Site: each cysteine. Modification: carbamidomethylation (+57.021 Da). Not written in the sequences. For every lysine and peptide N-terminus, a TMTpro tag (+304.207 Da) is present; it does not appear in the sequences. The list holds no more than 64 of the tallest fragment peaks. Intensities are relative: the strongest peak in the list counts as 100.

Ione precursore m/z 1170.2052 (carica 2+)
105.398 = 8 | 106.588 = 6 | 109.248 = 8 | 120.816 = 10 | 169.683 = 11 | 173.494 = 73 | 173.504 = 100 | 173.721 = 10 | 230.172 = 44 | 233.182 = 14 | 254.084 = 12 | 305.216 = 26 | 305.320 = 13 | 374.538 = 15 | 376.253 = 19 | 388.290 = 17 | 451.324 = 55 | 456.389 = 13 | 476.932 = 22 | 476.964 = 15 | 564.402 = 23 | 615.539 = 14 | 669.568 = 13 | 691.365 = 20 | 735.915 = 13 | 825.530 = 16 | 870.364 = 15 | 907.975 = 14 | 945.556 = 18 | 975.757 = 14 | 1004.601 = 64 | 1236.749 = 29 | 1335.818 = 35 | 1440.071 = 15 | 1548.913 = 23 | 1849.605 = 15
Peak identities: {"y1": 451.324, "y2": 564.402, "y6": 1004.601, "b1": 376.253, "b4": 691.365, "b6": 1236.749, "b7": 1335.818, "intact tag": 305.216}
Possible identities:
#1 AEGEIKVPDVELK, 0.99
Modified residues: only the fixed ones; Molecular formula: C87[13C]21H182N18[15N]6O31; Error: +1.2 ppm; Matched intensity: 33%; Backbone bonds with an ion: 6 of 12; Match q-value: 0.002; Source protein: AHNAK nucleoprotein (Ahnak, E9Q616); Residues: 842-854; Taxon: Mus musculus

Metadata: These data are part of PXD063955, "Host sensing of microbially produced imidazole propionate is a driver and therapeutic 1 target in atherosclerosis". The sample was prepared from Mus musculus. The peptides come from proteins digested with trypsin. Peptides were fragmented with HCD and the spectra were recorded on Orbitrap Fusion.